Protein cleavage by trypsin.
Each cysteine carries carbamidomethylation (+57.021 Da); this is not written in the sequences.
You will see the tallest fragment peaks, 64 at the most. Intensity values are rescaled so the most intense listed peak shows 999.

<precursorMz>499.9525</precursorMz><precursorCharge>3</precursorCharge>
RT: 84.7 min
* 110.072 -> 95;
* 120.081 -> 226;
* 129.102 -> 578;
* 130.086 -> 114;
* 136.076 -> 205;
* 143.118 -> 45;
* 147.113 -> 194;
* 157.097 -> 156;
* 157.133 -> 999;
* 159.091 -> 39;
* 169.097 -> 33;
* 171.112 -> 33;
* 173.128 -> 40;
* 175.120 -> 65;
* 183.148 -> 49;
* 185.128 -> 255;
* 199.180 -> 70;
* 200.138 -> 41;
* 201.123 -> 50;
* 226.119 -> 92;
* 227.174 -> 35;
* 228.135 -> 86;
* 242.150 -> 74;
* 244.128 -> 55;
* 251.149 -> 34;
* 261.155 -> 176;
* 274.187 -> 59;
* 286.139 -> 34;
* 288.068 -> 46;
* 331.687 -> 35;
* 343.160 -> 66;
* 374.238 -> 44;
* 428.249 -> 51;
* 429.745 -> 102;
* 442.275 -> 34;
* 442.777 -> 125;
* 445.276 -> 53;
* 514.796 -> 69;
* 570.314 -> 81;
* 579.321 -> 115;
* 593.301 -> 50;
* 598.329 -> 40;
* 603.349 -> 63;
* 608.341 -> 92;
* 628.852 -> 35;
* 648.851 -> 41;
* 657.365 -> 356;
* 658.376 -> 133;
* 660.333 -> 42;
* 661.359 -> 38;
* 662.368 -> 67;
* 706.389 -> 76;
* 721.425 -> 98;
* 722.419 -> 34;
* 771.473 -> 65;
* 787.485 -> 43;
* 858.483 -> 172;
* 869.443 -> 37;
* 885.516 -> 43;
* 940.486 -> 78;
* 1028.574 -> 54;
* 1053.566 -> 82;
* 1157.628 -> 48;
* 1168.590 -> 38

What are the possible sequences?
ALGVEGIHLYALNK
Estimated confidence: very strong

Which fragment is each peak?
157.133 a_2+, 129.102 y_1-H2O+, 657.365 y_12++, 185.128 b_2+, 136.076 imm Y, 147.113 y_1+, 261.155 y_2+, 858.483 y_7+, 157.097 int(GV), 579.321 y_10++, 130.086 y_1-NH3+, 429.745 y_7++, 721.425 y_6+, 110.072 imm H, 608.341 y_5+, 228.135 int(LN), 1053.566 b_10+, 570.314 y_10-H2O++, 242.150 b_3+, 514.796 y_9++, 343.160 int(GVEG), 244.128 y_2-NH3+, 445.276 y_4+, 428.249 y_4-NH3+, 1157.628 y_10+, 143.118 int(LG-CO), 374.238 y_3+, 200.138 int(LN-CO), 648.851 y_12-NH3++, 628.852 y_11++, 286.139 int(GVE), 251.149 int(IH), 171.112 int(LG)

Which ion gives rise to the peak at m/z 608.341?
At m/z 608.341: y_5+, corresponding to the last 5 residues (YALNK), charge 1+.